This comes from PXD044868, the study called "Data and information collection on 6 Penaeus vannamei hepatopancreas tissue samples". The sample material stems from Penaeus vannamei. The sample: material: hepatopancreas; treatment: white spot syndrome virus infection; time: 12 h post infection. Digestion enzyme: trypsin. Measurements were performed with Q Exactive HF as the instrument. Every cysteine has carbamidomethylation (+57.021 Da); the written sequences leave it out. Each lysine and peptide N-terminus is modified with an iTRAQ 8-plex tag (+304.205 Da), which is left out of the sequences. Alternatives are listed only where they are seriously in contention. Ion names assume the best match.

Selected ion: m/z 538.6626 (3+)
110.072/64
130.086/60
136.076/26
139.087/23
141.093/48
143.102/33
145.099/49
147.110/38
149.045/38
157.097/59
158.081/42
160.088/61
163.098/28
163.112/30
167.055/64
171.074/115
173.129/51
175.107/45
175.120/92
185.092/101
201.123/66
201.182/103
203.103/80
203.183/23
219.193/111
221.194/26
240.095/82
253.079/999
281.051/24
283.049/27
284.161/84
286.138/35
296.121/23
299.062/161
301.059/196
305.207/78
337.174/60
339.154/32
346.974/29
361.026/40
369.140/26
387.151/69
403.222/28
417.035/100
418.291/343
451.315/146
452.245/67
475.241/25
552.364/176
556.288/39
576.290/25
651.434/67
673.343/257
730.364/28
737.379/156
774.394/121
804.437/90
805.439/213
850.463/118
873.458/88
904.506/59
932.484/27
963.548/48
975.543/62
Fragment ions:
451.315 → y1
552.364 → y2
651.434 → y3
452.245 → b1
737.379 → b4
850.463 → b5
963.548 → b6
Proposed sequence: M(ox)IGDLLVTK [fairly confident]
PTMs: oxidation on M1 | Calculated mass: 1612.9683 Da | Precursor mass error: -1.5 ppm | Share of listed intensity explained: 14% | Taxon: Penaeus vannamei | Observed mass: 1612.966 Da